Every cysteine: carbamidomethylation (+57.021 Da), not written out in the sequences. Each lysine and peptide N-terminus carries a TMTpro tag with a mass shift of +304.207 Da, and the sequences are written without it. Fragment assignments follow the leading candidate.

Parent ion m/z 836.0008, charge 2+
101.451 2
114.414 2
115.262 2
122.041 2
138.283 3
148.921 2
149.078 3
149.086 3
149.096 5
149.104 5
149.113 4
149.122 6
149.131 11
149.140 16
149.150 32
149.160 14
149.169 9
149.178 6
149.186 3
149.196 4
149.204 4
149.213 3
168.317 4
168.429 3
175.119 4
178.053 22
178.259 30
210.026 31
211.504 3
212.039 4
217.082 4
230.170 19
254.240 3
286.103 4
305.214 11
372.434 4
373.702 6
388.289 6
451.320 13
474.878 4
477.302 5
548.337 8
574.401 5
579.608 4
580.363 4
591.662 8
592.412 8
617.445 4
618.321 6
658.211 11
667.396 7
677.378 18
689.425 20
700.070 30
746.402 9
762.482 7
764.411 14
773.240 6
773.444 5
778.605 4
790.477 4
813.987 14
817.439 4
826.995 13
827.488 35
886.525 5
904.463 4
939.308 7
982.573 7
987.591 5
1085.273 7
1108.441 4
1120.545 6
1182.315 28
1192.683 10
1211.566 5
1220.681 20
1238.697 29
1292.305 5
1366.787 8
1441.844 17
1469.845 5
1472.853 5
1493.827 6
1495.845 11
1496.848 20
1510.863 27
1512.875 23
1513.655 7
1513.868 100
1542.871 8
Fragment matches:
305.21 → tag ion
451.32 → y1
574.40 → b2
580.36 → y2
667.40 → y3
689.43 → b3
762.48 → a4
773.44 → b4-NH3
790.48 → b4
827.00 → p-H2O++
827.49 → p-NH3++
886.53 → b5-NH3
982.57 → y6
1192.68 → a8
1220.68 → b8
Call: LRDTLTSEK
Match confidence: very strong, 99%
Other possibilities: nothing close
Modified residues: only the fixed ones | Molecular formula: C60[13C]14H129N15[15N]4O23 | Precursor mass error: +0.6 ppm | Bond coverage: 6 of 8 | Precursor neutral mass: 1669.987 Da

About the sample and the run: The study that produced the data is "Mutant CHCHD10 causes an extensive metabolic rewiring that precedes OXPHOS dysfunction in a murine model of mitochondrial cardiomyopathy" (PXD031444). Organism of origin: Mus musculus. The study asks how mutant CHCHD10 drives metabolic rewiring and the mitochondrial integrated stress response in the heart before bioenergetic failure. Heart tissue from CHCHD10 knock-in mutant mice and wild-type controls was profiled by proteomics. Sample conditions: material: heart. Protease for the digest: trypsin. The fragmentation method was HCD, and the measurements were made on Orbitrap Fusion Lumos.